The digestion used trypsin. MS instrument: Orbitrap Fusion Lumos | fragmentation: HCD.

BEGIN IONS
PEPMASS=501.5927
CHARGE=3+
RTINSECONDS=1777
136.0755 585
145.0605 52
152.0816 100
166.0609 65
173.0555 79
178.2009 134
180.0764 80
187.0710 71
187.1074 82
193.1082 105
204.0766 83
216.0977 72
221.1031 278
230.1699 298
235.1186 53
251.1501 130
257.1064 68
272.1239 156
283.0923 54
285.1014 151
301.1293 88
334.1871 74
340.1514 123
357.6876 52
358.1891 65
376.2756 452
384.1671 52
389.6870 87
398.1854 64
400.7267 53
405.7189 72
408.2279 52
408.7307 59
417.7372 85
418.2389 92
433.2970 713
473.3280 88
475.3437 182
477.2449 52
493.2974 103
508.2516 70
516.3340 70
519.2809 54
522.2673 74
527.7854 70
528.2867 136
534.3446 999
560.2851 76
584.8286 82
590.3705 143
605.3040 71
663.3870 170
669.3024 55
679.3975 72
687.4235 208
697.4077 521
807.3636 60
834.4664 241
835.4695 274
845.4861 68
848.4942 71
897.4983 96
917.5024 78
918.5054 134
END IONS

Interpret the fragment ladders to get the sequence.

Taking the precursor at m/z 501.5927 with its charge of 3+, we get a neutral mass of 1501.756 Da.

y series, read from the C-terminus, starting from water plus a proton (19.018):
y1 376.2756: +357.2578 = K(+229.16)
y2 433.2970: +57.0214 = G
y3 534.3446: +101.0476 = T
y4 697.4077: +163.0631 = Y
y5 834.4664: +137.0587 = H
Delta mass, final y ion to intact peptide (MH+): 668.30 = unidentified residues

The b ladder begins at 1.007 (a proton) and is read from the N-terminus:
b2 173.0555: +172.0482 = possibly D + G (order not shown)
b3 272.1239: +99.0684 = V
b5 522.2673: +250.1434 = possibly H + L/I (order not shown)
b6 669.3024: +147.0351 = M(+15.99)

Result: (172.0482 Da)V(250.1434 Da)M[+15.9949]HYTGK[+229.1629], incomplete where a mass is shown.

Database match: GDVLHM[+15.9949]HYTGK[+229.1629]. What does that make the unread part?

GD weighs 172.048, for the gap of 172.0482.
LH weighs 250.143, for the gap of 250.1434.
Total: 1501.755 Da calculated, 1501.756 Da from the precursor.

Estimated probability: 0.98
What each peak is: 136.0755 -> Y immonium, 145.0605 -> a2, 173.0555 -> b2, 230.1699 -> cleaved tag, 251.1501 -> LH internal, 257.1064 -> HM[+15.9949]-28 internal, 272.1239 -> b3, 285.1014 -> HM[+15.9949] internal, 301.1293 -> HY internal, 376.2756 -> y1, 398.1854 -> LHM[+15.9949] internal, 408.7307 -> y5-18^2+, 417.7372 -> y5^2+, 418.2389 -> y5^2+ isotope, 433.2970 -> y2, 516.3340 -> y3-18, 522.2673 -> b5, 534.3446 -> y3, 605.3040 -> b6-64, 669.3024 -> b6, 679.3975 -> y4-18, 697.4077 -> y4, 834.4664 -> y5, 917.5024 -> y6-64